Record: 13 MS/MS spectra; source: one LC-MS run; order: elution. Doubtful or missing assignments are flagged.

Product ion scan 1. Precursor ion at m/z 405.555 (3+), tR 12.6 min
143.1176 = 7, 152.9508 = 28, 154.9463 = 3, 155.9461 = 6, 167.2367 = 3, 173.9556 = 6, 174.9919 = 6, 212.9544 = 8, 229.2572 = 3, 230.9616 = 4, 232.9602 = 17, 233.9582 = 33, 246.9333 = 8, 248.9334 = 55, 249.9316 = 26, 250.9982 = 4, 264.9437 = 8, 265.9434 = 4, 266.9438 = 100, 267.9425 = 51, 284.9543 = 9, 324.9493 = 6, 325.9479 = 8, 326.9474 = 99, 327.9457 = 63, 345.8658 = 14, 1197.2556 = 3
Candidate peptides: unidentified

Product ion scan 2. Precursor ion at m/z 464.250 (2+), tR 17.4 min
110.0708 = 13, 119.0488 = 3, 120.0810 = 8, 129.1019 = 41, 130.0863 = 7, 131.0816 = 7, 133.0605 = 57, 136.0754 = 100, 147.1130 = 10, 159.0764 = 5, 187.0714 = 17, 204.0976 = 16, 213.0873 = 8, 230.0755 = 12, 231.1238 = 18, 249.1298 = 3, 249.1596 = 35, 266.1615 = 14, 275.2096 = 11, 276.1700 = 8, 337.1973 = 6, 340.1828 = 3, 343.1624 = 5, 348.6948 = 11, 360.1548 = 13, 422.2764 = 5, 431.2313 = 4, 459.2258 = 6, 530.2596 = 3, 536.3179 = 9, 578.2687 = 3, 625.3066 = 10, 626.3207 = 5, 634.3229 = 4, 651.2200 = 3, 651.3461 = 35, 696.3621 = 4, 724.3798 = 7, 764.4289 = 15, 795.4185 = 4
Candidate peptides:
* YLDNFKK 0.65
* YIDNFKK 0.30
Mass alone cannot separate the I and L versions.
Annotated peaks for the first candidate:
  120.0810 Imm-F
  129.1019 y1-H2O+
  130.0863 y1-NH3+
  136.0754 Imm-Y
  147.1130 y1+
  230.0755 internal-DN
  249.1596 a2+
  275.2096 y2+
  276.1700 internal-FK
  343.1624 internal-LDN
  422.2764 y3+
  536.3179 y4+
  634.3229 y5-NH3+
  651.3461 y5+
  764.4289 y6+

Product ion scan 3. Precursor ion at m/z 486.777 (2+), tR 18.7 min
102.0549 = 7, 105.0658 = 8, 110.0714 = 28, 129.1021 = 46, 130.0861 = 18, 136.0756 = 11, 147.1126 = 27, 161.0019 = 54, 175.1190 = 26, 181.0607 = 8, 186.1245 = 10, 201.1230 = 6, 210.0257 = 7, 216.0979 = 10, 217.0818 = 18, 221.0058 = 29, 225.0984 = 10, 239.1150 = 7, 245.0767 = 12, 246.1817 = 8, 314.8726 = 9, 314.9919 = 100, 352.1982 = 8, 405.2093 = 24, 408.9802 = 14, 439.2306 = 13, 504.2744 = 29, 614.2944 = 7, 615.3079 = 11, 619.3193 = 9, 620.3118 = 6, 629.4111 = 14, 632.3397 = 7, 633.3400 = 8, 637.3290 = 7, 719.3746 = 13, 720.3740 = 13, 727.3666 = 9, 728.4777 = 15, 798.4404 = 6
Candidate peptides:
* DEVNRLVK 0.85
Modifications: none
Chemical formula: C41H73N13O14
Matched intensity: 30%
Cleavages seen: 5 of 7
Annotated peaks:
  102.0549 Imm-E
  129.1021 y1-H2O+
  130.0861 y1-NH3+
  147.1126 y1+
  217.0818 a2+
  245.0767 b2+
  246.1817 y2+
  405.2093 b7-NH3++
  614.2944 b5+
  629.4111 y5+
  727.3666 b6+
  728.4777 y6+
Likely interfering peptide: ITHSPTVSQVTER, charge 3, m/z 485.59; its peaks: y1+ 175.1190, b3+ 352.1982, b4+ 439.2306, y4+ 504.2744, y5+ 632.3397, b6+ 637.3290

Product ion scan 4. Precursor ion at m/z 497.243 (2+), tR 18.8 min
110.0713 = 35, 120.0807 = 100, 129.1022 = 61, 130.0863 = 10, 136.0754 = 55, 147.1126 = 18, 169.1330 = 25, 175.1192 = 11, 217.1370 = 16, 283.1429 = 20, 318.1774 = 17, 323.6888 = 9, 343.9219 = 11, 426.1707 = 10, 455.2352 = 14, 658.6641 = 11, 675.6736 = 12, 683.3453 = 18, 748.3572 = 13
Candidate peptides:
* FYDIHGNK 0.95
Modifications: none
Chemical formula: C46H64N12O13
Matched intensity: 75%
Cleavages seen: 4 of 7
Annotated peaks:
  110.0713 Imm-H
  120.0807 Imm-F
  129.1022 y1-H2O+
  130.0863 y1-NH3+
  136.0754 Imm-Y
  147.1126 y1+
  283.1429 a2+
  318.1774 y3+
  455.2352 y4+
  683.3453 y6+

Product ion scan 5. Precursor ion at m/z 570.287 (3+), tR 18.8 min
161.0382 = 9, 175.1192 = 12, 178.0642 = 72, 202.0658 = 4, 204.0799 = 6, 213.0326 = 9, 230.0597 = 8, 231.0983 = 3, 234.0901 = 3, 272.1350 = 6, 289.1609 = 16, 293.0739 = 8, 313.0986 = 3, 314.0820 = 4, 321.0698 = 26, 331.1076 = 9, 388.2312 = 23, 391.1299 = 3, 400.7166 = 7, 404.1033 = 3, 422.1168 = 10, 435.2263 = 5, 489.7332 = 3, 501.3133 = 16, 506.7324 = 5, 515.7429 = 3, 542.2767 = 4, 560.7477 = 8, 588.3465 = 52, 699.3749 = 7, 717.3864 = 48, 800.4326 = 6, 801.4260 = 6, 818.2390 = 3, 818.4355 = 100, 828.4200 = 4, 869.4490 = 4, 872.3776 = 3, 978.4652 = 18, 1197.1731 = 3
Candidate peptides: unidentified
Seems to contain ions of: C(+57.02)C(+57.02)TESLVNR, charge 2, m/z 569.75; its peaks: y1+ 175.1192, y2+ 289.1609, b2+ 321.0698, y3+ 388.2312, b3+ 422.1168, y4+ 501.3133, y5+ 588.3465, y6+ 717.3864, y7+ 818.4355, y8+ 978.4652

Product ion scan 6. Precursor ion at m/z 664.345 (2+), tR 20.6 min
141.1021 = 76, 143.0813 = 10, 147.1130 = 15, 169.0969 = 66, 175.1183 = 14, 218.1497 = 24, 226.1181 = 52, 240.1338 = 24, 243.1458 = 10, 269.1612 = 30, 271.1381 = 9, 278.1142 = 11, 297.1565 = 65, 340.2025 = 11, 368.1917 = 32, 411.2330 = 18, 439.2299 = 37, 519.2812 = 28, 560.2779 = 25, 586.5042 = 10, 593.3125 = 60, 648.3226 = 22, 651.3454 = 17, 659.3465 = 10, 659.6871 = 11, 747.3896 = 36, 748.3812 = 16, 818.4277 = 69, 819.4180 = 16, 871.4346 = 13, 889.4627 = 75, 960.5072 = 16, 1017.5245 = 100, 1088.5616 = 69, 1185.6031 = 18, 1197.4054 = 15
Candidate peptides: unassigned

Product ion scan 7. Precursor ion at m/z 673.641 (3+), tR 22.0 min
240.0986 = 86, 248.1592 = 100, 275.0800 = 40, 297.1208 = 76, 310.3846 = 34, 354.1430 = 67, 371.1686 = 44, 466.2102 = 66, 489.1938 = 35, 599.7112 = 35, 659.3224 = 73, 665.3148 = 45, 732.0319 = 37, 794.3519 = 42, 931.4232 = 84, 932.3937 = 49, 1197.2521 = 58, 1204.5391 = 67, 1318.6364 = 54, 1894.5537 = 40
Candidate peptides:
* EQGGC(+57.02)GIISSVHETSNDTK 0.90
Modifications: carbamidomethylation on C5
Chemical formula: C80H131N25O34S
Matched intensity: 66%
Cleavages seen: 6 of 18
Annotated peaks:
  240.0986 b2-H2O+
  248.1592 y2+
  275.0800 internal-GGC(+57.02)
  297.1208 b3-H2O+
  354.1430 b4-H2O+
  466.2102 y8++
  659.3224 y12++
  665.3148 y6+
  794.3519 y7+
  931.4232 y8+
  1204.5391 y11+

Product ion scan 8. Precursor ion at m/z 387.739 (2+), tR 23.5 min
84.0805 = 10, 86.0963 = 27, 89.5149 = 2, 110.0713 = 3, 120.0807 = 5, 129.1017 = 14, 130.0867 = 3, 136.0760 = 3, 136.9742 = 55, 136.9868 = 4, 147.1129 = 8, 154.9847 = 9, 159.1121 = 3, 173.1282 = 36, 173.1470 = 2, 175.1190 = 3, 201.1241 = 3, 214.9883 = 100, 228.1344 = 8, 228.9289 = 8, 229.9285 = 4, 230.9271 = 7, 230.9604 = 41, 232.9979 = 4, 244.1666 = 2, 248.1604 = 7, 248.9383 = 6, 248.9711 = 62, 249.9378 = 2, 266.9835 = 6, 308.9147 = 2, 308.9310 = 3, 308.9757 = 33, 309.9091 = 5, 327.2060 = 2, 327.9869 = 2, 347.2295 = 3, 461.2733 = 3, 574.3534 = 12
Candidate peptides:
* SIINVTK 0.75
* VTIINSK 0.05
The fragments do not clearly separate these candidates.
Annotated peaks for the first candidate:
  84.0805 Imm-K-NH3
  86.0963 Imm-L/I
  129.1017 y1-H2O+
  130.0867 y1-NH3+
  147.1129 y1+
  173.1282 a2+
  201.1241 b2+
  248.1604 y2+
  347.2295 y3+
  461.2733 y4+
  574.3534 y5+

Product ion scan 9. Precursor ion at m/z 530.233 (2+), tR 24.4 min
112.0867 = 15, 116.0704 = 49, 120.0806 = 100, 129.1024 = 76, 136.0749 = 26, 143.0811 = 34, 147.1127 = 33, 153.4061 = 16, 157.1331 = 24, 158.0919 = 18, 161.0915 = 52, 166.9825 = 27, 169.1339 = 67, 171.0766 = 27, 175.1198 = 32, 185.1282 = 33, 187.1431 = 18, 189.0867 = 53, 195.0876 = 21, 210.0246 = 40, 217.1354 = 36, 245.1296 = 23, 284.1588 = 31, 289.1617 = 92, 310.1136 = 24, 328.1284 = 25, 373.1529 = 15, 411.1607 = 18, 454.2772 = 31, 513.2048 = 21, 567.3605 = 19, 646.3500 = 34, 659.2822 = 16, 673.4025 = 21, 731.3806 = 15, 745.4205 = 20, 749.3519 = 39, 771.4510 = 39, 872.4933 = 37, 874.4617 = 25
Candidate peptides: unassigned

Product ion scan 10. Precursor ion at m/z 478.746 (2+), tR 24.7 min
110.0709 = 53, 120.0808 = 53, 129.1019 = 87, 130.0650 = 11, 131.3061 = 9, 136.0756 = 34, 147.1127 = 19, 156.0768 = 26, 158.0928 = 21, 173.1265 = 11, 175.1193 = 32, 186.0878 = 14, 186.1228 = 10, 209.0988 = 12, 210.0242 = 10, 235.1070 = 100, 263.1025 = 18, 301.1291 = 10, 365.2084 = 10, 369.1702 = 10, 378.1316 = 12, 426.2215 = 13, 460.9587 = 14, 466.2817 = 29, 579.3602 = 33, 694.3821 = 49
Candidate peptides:
* DFDLYKR 0.60
Annotated peaks:
  120.0808 Imm-F
  136.0756 Imm-Y
  158.0928 y1-NH3+
  175.1193 y1+
  235.1070 a2+
  263.1025 b2+
  378.1316 b3+
  466.2817 y3+
  579.3602 y4+
  694.3821 y5+

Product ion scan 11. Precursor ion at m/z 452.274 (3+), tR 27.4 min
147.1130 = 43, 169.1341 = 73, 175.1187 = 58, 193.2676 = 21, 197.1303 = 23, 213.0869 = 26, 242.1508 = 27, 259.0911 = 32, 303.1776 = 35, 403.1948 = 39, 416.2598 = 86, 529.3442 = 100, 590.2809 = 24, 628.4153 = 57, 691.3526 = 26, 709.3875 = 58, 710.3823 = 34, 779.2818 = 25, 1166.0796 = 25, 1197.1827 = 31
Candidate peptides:
* EEIQKVVILQR 0.99
Modifications: none
Chemical formula: C60H107N17O18
Matched intensity: 54%
Cleavages seen: 6 of 10
Annotated peaks:
  175.1187 y1+
  242.1508 internal-IQ
  259.0911 b2+
  303.1776 y2+
  416.2598 y3+
  529.3442 y4+
  628.4153 y5+
  709.3875 b6-H2O+

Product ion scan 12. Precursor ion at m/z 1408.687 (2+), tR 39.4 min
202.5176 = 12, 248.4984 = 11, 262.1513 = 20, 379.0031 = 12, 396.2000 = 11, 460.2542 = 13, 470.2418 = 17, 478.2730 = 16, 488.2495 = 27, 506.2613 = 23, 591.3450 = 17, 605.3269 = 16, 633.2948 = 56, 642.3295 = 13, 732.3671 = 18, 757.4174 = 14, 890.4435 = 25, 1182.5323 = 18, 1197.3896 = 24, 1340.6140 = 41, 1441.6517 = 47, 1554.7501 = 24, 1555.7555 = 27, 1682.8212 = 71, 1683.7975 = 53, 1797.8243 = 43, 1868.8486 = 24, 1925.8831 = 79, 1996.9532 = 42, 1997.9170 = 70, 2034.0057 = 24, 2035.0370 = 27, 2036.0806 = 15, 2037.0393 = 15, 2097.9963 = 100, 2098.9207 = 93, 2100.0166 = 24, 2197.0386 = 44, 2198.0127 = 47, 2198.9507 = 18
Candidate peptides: none found

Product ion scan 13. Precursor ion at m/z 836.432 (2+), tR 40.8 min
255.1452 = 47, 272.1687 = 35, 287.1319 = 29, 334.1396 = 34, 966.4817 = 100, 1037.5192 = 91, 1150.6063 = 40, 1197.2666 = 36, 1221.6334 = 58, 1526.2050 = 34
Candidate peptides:
* SYTVAIAGYALAQMGR 0.90
Modifications: none
Chemical formula: C74H118N20O22S
Matched intensity: 64%
Cleavages seen: 4 of 15
Annotated peaks:
  334.1396 b3-H2O+
  966.4817 y9+
  1037.5192 y10+
  1150.6063 y11+
  1221.6334 y12+

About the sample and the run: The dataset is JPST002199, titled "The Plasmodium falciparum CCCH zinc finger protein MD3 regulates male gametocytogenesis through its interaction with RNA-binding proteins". The study asks how the CCCH zinc finger protein MD3 controls male gametocyte development in Plasmodium falciparum. Proximity labelling (BioID) of MD3 in gametocytes, followed by mass spectrometry of the biotinylated proteins, was used to map its interaction network. Enzyme used for proteolysis: trypsin. Fragmentation = HCD.